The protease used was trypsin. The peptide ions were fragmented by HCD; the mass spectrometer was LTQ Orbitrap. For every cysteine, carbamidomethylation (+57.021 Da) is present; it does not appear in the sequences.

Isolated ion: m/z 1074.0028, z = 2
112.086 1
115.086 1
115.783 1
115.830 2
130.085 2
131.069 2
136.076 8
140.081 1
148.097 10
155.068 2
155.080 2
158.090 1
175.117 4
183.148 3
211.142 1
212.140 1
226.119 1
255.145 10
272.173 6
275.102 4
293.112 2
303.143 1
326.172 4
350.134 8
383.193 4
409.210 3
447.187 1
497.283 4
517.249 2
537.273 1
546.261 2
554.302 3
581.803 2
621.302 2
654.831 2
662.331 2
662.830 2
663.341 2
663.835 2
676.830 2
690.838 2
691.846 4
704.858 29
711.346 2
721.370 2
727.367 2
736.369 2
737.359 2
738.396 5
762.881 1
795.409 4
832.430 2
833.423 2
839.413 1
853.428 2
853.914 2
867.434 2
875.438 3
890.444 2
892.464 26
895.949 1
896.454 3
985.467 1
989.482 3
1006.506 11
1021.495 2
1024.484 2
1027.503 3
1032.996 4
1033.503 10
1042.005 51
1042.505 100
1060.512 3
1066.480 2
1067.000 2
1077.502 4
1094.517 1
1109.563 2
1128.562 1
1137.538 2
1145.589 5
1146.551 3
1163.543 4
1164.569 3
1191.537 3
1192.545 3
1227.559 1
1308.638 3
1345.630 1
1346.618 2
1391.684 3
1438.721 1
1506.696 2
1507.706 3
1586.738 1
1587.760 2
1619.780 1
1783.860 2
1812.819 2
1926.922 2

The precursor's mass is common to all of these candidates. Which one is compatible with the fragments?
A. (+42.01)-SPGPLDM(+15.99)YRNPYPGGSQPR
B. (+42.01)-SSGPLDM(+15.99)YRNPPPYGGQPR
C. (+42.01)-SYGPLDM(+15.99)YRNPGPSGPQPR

The answer is (+42.01)-SYGPLDM(+15.99)YRNPGPSGPQPR, option C. Matched b and y fragment ions: 3 for A, 2 for B and 15 for C.

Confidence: 99%
Peak identities:
1042.51	parent-64^2 iso1
1042.01	parent-64^2
892.46	y9
1006.51	y10
255.15	y2-17
136.08	Imm-Y
350.13	b3
272.17	y2
738.40	y7
1145.59	y11-17
326.17	int PLD
1077.50	b9-64
497.28	y4
383.19	int GPLD
175.12	y1
795.41	y8
275.10	b2-18
1192.55	b10-64 iso1
1507.71	b13 iso1
875.44	y9-17
554.30	y5
1191.54	b10-64
989.48	y10-17
1308.64	y12-17
293.11	b2
663.34	y12^2
581.80	y11^2
890.44	y16-18^2
1506.70	b13
654.83	y12-17^2
1587.76	y14
721.37	y7-17
112.09	Imm-R-17
447.19	b4
537.27	y5-17
158.09	y1-17